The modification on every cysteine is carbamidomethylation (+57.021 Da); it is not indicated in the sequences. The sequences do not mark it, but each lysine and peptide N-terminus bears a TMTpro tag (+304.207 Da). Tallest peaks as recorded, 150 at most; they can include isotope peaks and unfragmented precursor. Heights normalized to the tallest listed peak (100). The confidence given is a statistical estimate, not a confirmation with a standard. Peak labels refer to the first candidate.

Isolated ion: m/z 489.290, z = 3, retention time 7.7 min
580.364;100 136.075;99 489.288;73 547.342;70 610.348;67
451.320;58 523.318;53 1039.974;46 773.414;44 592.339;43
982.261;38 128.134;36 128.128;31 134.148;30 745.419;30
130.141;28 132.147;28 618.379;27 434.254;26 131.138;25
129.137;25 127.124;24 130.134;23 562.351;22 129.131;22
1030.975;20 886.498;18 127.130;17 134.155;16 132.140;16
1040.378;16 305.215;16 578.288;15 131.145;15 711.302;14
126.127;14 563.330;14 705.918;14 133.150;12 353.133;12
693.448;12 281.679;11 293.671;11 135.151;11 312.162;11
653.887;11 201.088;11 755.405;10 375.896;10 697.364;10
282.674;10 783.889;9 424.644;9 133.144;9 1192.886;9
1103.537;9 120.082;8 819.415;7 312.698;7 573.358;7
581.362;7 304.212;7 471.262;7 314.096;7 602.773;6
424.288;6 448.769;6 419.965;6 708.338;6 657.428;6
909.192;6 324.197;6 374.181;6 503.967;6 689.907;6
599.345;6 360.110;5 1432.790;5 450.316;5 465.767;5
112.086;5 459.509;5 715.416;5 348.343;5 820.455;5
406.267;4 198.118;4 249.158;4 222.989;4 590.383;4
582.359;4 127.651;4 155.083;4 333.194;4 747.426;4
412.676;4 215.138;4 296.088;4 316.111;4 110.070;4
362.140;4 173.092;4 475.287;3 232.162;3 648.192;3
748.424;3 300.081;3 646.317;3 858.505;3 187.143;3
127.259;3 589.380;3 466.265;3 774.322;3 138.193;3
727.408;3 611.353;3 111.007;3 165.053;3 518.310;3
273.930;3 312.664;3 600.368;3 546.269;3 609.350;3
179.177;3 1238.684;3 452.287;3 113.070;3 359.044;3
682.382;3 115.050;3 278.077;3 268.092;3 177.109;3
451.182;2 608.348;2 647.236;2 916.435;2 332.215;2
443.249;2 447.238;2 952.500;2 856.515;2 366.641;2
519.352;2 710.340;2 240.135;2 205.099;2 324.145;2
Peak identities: 451.32 [y1+]; 580.36 [y2+]; 693.45 [y3+]; 856.52 [y4+]; 452.29 [b1+]; 523.32 [b2+]; 610.35 [b3+]; 773.41 [b4+]; 886.50 [b5+]; 562.35 [y2-H2O+]; 563.33 [y2-NH3+]; 281.68 [y2-H2O++]; 592.34 [b3-H2O+]; 755.41 [b4-H2O+]; 424.29 [a1+]; 745.42 [a4+]; 858.51 [a5+]; 489.29 [precursor+++]; 120.08 [immonium F]; 136.08 [immonium Y]; 305.22 [cleaved tag]; 126.13 [tag reporter]; 127.12 [tag reporter]; 127.13 [tag reporter]; 128.13 [tag reporter]; 128.13 [tag reporter]; 129.13 [tag reporter]; 129.14 [tag reporter]; 130.13 [tag reporter]; 130.14 [tag reporter]; 131.14 [tag reporter]; 131.15 [tag reporter]; 132.14 [tag reporter]; 132.15 [tag reporter]; 133.14 [tag reporter]; 133.15 [tag reporter]; 134.15 [tag reporter]; 134.16 [tag reporter]; 135.15 [tag reporter]; 581.36 [y2+ isotope]; 611.35 [b3+ isotope]
Best hit: FASYIEK
Confidence: 98%
Modifications: only the fixed ones
Matched intensity: 59%
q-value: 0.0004
Protein match: Glial fibrillary acidic protein (GFAP, P14136)
Residues: 80-86
Taxon: Homo sapiens
Neutral mass: 1464.848 Da

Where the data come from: The sample was sourced from Homo sapiens. Conditions of this sample: run type: fraction series; material: spinal cord tissue; extract: high-pH reversed-phase peptide fraction; fraction: 49. The enzyme used for digestion was trypsin. MS2 spectra: HCD, acquired on Orbitrap Astral.